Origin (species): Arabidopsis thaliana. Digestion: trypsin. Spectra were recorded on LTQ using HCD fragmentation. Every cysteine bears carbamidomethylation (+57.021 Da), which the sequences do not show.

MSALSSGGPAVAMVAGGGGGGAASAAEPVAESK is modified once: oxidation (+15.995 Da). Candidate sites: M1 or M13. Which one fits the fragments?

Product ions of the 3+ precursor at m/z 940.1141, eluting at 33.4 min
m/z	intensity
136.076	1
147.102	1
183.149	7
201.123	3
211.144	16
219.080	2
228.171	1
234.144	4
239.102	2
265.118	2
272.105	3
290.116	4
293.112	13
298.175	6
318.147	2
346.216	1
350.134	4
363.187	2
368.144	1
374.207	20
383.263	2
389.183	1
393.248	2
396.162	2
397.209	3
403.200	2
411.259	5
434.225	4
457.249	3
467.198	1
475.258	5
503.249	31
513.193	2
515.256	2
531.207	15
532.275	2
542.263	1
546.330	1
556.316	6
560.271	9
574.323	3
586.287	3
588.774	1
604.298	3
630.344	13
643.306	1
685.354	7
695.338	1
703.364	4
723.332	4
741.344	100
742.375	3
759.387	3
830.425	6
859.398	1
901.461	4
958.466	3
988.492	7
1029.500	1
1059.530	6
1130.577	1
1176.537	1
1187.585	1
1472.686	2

The modification is assigned to M13: MSALSSGGPAVAM[Oxidation]VAGGGGGGAASAAEPVAESK. M13 fits b2 at 219.080, b3 at 290.116 and b11 at 958.466; the alternative, M1, fails to.

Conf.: almost certain
Annotation: 219.080 is b2, 234.144 is y2, 272.105 is b3-H2O, 290.116 is b3, 363.187 is y3, 403.200 is b4, 434.225 is y4, 630.344 is y6, 759.387 is y7, 830.425 is y8, 859.398 is b10, 901.461 is y9, 958.466 is b11, 988.492 is y10, 1029.500 is b12, 1059.530 is y11, 1130.577 is y12, 1176.537 is b13, 1187.585 is y13, 1472.686 is y18